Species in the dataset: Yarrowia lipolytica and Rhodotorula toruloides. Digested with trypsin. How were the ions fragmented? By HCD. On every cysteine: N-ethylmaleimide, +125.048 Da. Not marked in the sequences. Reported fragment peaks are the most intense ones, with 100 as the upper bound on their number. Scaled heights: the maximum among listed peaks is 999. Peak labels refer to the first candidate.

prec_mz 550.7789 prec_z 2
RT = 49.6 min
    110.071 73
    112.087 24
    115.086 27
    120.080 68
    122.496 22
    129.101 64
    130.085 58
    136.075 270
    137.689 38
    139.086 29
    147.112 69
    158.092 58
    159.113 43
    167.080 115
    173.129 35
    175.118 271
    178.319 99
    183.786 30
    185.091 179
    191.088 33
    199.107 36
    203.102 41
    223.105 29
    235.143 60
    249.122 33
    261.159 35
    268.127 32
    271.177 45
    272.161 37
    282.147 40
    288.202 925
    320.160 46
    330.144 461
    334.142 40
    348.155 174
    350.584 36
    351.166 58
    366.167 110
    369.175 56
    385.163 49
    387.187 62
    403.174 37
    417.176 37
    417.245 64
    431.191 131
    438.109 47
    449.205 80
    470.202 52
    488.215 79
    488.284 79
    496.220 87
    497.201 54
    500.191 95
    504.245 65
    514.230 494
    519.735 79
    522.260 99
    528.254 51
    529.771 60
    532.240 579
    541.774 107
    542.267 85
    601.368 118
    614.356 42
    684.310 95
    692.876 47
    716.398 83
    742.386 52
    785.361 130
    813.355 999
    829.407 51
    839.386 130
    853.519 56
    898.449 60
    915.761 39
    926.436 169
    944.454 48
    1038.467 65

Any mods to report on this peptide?
No, there is none to report.

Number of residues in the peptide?
Peptide length = 8 residues.

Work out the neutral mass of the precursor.
1099.543 Da = 2 × (m/z − 1.00728).

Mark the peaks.
- y1, 175.118
- y2, 288.202
- y3, 417.245
- y4, 488.284
- y5, 601.368
- y6, 716.398
- b2, 385.163
- b3, 500.191
- b5, 684.310
- b6, 813.355
- b7, 926.436
- y1-17, 158.092
- y2-17, 271.177
- b5-17^2, 334.142
- a6, 785.361
- a7, 898.449
- prec-18^2, 541.774
- prec-17^2, 542.267
- immonium R-17, 112.087

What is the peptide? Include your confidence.
  CRDLAELR, 0.99

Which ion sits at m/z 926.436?
That peak, m/z 926.436, is b7: the first 7 residues (CRDLAEL), charge 1+.

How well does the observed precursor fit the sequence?
Expected m/z 550.7795; deviation -1.1 ppm.

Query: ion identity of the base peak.
The identity of the m/z 813.355 peak is b6: the first 6 residues (CRDLAE), charge 1+.

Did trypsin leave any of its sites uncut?
1, on the C-terminal side of R2.